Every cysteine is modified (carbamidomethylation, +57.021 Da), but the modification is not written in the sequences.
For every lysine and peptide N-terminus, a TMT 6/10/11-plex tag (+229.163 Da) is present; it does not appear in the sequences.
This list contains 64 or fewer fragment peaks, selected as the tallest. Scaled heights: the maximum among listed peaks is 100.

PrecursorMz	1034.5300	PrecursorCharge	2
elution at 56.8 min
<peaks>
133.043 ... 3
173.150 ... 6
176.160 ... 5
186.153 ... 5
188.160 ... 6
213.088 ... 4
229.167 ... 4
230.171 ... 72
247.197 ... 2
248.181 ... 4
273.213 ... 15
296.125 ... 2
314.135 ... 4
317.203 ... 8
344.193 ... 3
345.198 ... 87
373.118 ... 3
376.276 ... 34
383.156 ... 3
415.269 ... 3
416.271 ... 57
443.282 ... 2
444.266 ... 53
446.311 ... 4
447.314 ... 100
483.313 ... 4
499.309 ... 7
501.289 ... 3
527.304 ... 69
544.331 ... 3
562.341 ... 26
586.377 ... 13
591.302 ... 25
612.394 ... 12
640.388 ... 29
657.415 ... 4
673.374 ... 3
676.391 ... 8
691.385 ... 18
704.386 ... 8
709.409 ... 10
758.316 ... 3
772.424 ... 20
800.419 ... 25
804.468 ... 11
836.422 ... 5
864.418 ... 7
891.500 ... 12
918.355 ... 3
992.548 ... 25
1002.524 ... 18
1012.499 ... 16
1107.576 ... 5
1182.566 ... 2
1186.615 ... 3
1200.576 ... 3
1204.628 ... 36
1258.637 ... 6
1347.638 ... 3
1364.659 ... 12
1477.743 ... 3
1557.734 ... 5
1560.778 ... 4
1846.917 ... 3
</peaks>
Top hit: DVM(ox)ICPDTSLEDAK
Est. probability: 0.99
Other contenders: none
Cleavages seen: 13 of 13; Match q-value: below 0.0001; Source protein: Parkinson disease protein 7 homolog (Park7, Q99LX0); Organism: Mus musculus; Neutral mass: 2067.045 Da; Order taken from the database: none
Fragment annotation:
- 133.04: imm(C(cam))
- 213.09: int(PD)
- 230.17: cleaved tag
- 296.13: int(PDT-18)
- 314.14: int(PDT)
- 317.20: a1
- 345.20: b1
- 373.12: int(CPD)
- 376.28: y1
- 416.27: a2
- 444.27: b2
- 447.31: y2
- 527.30: b3-64
- 544.33: y3-18
- 562.34: y3
- 591.30: b3
- 640.39: b4-64
- 673.37: y4-18
- 676.39: a4
- 691.39: y4
- 704.39: b4
- 800.42: b5-64
- 804.47: y5
- 836.42: a5
- 864.42: b5
- 891.50: y6
- 992.55: y7
- 1002.52: precursor-64^2
- 1012.50: b7-64
- 1107.58: y8
- 1186.62: y9-18
- 1200.58: b9-64
- 1204.63: y9
- 1347.64: y10-17
- 1364.66: y10
- 1477.74: y11
- 1557.73: b12-64
- 1560.78: y12-64

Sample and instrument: Origin (species): Mus musculus. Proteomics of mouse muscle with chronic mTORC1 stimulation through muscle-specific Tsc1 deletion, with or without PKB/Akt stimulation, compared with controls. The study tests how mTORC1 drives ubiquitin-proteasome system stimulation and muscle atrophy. Sample conditions: material: skeletal muscle. The digest was prepared with trypsin. Acquisition was done on Q Exactive HF.